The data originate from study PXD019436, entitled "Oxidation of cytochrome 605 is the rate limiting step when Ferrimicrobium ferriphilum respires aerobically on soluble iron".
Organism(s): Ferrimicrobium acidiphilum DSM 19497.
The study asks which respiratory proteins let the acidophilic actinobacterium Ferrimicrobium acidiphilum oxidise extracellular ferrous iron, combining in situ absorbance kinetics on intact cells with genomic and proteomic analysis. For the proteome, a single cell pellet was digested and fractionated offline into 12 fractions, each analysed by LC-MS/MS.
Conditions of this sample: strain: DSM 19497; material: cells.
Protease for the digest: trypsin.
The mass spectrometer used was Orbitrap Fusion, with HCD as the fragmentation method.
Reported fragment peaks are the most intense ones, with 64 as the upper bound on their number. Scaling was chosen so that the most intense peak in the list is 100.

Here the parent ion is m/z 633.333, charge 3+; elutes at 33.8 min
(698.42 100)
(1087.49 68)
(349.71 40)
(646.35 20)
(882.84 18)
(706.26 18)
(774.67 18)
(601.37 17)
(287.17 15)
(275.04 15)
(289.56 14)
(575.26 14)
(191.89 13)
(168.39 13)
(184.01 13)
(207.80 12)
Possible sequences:
1. KELAGVDSDGDIPAELLR: possible
Observed mass: 1896.977 Da
Fragment matches:
y6^2	349.71
y5	601.37
y6	698.42
b11	1087.49